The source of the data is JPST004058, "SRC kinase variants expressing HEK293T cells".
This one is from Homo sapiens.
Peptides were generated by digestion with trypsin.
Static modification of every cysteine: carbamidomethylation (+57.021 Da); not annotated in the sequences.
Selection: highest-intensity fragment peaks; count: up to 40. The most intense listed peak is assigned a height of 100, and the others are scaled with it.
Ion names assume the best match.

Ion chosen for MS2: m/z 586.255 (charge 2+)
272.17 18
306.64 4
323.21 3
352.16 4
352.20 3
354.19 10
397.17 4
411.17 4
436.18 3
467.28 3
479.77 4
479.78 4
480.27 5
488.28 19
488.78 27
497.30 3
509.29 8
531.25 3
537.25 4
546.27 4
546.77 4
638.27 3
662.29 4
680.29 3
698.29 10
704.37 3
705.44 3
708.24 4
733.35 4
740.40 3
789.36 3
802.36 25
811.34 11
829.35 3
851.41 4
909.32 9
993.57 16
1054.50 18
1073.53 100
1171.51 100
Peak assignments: y2 +PR (272.17), b5 (662.29), b6 +A (733.35), y5-H3PO4 (509.29), y6-NH3 2+ (352.16), y7-H3PO4 (789.36), b3-H3PO4 (354.19), b4-H3PO4 (467.28), b7-H3PO4 (802.36), p (1171.51)
Best hit: RQS[+79.9663]LPAS[+79.9663]PR, 99%
PTMs: phosphorylation on S3 and phosphorylation on S7 | Formula: C42H76N16O19P2 | Calculated monoisotopic mass: 1170.4948 Da | Explained intensity: 38% | Protein's organism: Homo sapiens | Precursor neutral mass: 1170.495 Da | Order not shown by the fragments: R1-P5, P8-R9